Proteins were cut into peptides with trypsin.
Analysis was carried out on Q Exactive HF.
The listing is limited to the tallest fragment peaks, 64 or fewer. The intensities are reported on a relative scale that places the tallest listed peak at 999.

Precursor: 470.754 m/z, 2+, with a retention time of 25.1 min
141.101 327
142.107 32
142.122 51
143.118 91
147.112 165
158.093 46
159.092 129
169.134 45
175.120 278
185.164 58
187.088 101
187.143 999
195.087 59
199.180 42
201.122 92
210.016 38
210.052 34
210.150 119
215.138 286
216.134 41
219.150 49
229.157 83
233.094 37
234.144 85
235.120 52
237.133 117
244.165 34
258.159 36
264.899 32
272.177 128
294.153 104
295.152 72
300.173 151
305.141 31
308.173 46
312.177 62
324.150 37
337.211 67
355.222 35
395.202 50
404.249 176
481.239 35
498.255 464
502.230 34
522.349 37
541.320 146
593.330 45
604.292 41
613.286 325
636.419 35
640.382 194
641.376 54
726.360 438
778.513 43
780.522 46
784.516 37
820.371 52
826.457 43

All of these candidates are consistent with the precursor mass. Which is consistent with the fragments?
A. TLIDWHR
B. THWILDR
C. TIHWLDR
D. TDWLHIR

A
Tally of matched b and y ions: 6 for A, 1 for B, 3 for C and 1 for D.

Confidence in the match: 0.99
Labelled peaks:
y1: 175.120
y2: 312.177
y3: 498.255
y4: 613.286
y5: 726.360
b2: 215.138
y1-NH3: 158.093
y2-NH3: 295.152
y3-NH3: 481.239
a2: 187.143
Imm-W: 159.092